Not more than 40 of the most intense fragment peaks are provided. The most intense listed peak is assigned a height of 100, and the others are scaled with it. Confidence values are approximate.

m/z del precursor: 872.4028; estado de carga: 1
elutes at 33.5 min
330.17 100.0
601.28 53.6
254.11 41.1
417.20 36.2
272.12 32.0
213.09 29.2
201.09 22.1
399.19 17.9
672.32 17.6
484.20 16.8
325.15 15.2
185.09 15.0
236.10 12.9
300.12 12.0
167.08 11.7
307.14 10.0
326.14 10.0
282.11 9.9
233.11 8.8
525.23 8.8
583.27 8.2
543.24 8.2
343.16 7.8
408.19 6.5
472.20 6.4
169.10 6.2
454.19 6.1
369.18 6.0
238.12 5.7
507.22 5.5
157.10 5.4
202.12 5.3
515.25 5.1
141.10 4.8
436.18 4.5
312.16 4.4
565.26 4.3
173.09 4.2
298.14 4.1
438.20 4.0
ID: AEAPSSPDV 0.99
Chemical formula: C36H57N9O16
Calculated monoisotopic mass: 871.3923 Da
Error: +3.7 ppm
Bond coverage: 6 of 8
Source protein: PHD and RING finger domain-containing protein 1 (PHRF1, Q9P1Y6)
Position in protein: 1355-1363
Protein's organism: Homo sapiens
Ion assignments:
* 141.10 = AP-CO internal
* 157.10 = PS-CO internal
* 167.08 = PS-H2O internal
* 169.10 = AP internal
* 173.09 = a2
* 185.09 = PS internal
* 201.09 = b2
* 213.09 = PD internal
* 233.11 = y2
* 272.12 = b3
* 282.11 = SPD-H2O internal
* 298.14 = EAP internal
* 300.12 = SPD internal
* 312.16 = y3-H2O
* 330.17 = y3
* 343.16 = APSS internal
* 369.18 = b4
* 399.19 = y4-H2O
* 417.20 = y4
* 438.20 = b5-H2O
* 484.20 = PSSPD internal
* 515.25 = a6
* 525.23 = b6-H2O
* 543.24 = b6
* 583.27 = y6-H2O
* 601.28 = y6
* 672.32 = y7

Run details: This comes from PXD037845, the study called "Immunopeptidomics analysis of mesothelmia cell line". The sample originates from Homo sapiens. Take into account that no protease digestion was applied to these peptides. For these measurements the instrument was Orbitrap Fusion.